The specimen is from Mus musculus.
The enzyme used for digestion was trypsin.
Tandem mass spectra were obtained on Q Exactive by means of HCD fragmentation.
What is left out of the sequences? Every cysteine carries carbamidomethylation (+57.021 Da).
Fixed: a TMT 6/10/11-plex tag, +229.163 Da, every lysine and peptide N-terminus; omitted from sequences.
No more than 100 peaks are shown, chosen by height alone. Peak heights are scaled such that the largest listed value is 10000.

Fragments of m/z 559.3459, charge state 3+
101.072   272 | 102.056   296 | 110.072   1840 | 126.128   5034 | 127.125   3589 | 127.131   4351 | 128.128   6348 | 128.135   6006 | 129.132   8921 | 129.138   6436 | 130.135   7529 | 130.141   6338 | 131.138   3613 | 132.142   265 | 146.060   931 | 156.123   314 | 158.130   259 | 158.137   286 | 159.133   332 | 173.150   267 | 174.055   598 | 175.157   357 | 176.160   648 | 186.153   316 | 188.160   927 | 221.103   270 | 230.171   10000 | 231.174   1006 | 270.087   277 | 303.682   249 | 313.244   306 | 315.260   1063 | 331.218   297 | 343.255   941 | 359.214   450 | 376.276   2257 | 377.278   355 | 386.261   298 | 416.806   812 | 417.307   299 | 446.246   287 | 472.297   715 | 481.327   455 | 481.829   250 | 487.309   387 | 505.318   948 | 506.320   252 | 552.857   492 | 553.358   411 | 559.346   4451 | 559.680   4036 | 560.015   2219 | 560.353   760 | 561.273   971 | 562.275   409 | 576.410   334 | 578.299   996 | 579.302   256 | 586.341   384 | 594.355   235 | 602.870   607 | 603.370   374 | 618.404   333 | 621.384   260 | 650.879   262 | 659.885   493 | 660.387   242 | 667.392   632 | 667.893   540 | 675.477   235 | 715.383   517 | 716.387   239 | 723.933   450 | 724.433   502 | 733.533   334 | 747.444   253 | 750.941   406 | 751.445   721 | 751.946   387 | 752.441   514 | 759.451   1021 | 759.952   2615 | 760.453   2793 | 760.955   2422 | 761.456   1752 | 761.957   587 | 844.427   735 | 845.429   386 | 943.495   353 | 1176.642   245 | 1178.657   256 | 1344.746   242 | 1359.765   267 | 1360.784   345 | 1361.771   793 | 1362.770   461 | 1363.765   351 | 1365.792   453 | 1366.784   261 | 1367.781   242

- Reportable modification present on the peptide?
  No reportable modification.

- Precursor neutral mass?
  In daltons, 1675.016, from (m/z − 1.00728) × 3.

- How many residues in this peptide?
  8 residues in total.

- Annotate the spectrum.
  230.171: tag ion, 129.132: reporter, 130.135: reporter, 129.138: reporter, 128.128: reporter, 130.141: reporter, 128.135: reporter, 126.128: reporter, 559.346: precursor+++, 127.131: reporter, 559.680: precursor+++ isotope, 131.138: reporter, 127.125: reporter, 376.276: y1, 560.015: precursor+++ 2nd isotope, 315.260: a1, 231.174: tag ion isotope, 343.255: b1, 416.806: y3++, 560.353: precursor+++ 3rd isotope, 844.427: b5, 472.297: b2, 667.392: y7++, 602.870: y6++, 667.893: y7++ isotope, 715.383: b4, 481.327: y4++, 845.429: b5 isotope, 586.341: b3, 603.370: y6++ isotope, 377.278: y1 isotope, 943.495: b6, 733.533: y2, 417.307: y3++ isotope, 102.056: imm E, 132.142: reporter isotope, 650.879: b7++, 481.829: y4++ isotope, 716.387: b4 isotope, 594.355: y6-NH3++

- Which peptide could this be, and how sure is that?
  IENEEVKK, confident, 99%

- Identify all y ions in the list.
  y1, y2, y3, y4, y6 and y7.

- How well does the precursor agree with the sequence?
  theoretical_mz=559.3448; error=+2.0 ppm.

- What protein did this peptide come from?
  SLIT-ROBO Rho GTPase-activating protein 2 (Srgap2, Q91Z67), residues 382 to 389.